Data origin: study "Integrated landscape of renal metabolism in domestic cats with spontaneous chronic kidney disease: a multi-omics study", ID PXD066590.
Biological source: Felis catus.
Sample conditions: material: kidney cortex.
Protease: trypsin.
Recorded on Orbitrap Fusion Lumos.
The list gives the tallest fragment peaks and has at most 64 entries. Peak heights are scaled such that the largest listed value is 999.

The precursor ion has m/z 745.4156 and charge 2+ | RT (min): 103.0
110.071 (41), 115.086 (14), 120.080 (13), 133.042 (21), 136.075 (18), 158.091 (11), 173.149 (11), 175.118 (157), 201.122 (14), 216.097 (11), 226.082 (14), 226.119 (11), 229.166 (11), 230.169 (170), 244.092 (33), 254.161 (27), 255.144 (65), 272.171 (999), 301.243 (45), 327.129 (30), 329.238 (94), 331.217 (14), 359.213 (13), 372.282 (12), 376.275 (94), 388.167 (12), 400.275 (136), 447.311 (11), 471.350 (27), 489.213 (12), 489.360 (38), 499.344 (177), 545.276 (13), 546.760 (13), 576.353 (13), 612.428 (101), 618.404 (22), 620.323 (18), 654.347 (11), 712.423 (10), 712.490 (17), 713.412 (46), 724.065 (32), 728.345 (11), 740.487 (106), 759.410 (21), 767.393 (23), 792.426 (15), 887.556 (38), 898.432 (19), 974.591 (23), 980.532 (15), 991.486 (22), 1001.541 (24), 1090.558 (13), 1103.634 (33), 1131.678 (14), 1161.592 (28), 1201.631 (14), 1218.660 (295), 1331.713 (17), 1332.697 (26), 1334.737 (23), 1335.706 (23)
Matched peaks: 175.118 y1, 272.171 y2, 991.486 y8, 1090.558 y9, 1161.592 y10, 329.238 b1, 400.275 b2, 499.344 b3, 612.428 b4, 740.487 b5, 887.556 b6, 974.591 b7, 1103.634 b8, 1218.660 b9, 158.091 y1-NH3, 254.161 y2-H2O, 255.144 y2-NH3, 1201.631 b9-NH3, 301.243 a1, 372.282 a2, 471.350 a3, 712.490 a5, 120.080 immonium F, 230.169 intact tag
Top hit: [+229.1629]-VAVIQFSEDPR 99%
Mods: a TMT 6/10/11-plex tag on the N-terminus | Precursor error: +1.8 ppm | Intensity explained: 76% | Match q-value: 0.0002 | From protein: Collagen type VI alpha 3 chain (COL6A3, A0ABI7X184) | Position in protein: 1065-1075
Further peaks fit a co-eluting peptide: [+229.1629]-EFNFMHGVGM[+15.9949]TYEAK[+229.1629] (3+), giving 376.275 y1, 447.311 y2, 576.353 y3, 620.323 b3, 767.393 b4, 898.432 b5